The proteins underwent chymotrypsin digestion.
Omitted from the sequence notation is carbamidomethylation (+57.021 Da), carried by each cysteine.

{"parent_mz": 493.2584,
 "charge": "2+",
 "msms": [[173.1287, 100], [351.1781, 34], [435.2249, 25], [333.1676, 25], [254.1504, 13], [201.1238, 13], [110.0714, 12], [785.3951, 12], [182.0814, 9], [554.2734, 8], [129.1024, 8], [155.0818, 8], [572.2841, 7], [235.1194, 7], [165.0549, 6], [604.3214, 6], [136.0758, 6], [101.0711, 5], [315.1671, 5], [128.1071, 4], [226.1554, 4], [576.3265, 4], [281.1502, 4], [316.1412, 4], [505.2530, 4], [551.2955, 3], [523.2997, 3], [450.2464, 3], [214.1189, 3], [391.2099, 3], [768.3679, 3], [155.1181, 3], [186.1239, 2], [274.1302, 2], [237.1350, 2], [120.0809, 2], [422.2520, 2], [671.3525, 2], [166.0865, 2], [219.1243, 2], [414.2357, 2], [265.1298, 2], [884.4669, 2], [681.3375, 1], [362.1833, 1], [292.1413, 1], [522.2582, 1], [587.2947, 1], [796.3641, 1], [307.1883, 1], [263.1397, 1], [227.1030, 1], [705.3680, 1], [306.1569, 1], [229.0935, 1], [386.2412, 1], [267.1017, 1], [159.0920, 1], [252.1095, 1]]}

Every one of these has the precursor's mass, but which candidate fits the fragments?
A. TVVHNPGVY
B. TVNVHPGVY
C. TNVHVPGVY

B, TVNVHPGVY. Matched ions (b and y): 8 for A, 12 for B and 8 for C.

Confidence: firm, 99%
What each peak is: imm H (110.0714); imm Y (136.0758); internal PG (155.0818); a2 (173.1287); y1 (182.0814); internal VN-CO (186.1239); b2 (201.1238); internal VN (214.1189); internal HP (235.1194); internal VH (237.1350); internal PGV (254.1504); y2-H2O (263.1397); y2 (281.1502); internal HPG (292.1413); b3 (315.1671); internal NVH (351.1781); a4 (386.2412); internal VHPG (391.2099); b4 (414.2357); y4 (435.2249); internal VNVH (450.2464); a5 (523.2997); b5 (551.2955); y5 (572.2841); y6 (671.3525); b7 (705.3680); y7-NH3 (768.3679); y7 (785.3951); y8 (884.4669)